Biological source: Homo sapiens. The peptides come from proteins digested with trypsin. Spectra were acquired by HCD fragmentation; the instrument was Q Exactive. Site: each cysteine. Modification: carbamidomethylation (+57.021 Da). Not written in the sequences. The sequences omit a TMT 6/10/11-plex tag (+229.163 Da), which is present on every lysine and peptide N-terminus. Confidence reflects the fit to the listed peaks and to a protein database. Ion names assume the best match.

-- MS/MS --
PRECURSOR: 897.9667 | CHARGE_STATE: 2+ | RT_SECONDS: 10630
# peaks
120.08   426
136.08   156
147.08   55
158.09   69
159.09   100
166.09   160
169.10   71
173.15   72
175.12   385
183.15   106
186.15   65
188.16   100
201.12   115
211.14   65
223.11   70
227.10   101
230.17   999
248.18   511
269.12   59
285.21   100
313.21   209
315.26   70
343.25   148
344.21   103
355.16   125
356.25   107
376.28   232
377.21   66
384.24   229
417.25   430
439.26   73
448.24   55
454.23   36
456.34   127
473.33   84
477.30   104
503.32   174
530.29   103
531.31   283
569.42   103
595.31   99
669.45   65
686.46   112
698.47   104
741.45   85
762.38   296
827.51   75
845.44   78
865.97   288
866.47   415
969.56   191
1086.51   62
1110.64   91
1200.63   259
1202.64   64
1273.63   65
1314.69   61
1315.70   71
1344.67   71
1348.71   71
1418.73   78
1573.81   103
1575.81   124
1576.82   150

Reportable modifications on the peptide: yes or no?
Yes, the peptide carries oxidation on M1.

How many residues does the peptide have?
It has 13 residues.

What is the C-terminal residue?
The residue is arginine (R).

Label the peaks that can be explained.
120.08,imm F
158.09,y1-NH3
175.12,y1
230.17,intact tag
377.21,b1
384.24,b2-CH4SO
417.25,y3
439.26,int(PLLD)
448.24,b2
531.31,b3-CH4SO
595.31,b3
741.45,b5-CH4SO
762.38,y6
865.97,parent-CH4SO++
866.47,parent-CH4SO++ 13C
969.56,b7-CH4SO
1200.63,y10
1314.69,b10-CH4SO
1315.70,b10-CH4SO 13C
1418.73,y12

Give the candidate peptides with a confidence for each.
M(ox)AFPLLDMVDLER
Assignment confidence: 0.98

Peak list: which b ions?
b1, b2 and b3.

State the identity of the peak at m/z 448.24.
m/z 448.24 = b2; the first 2 residues (MA), charge 1+.

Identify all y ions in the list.
y1, y3, y6, y10 and y12.

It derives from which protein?
Haloacid dehalogenase-like hydrolase domain-containing 5 (HDHD5, Q9BXW7), residues 162 to 174.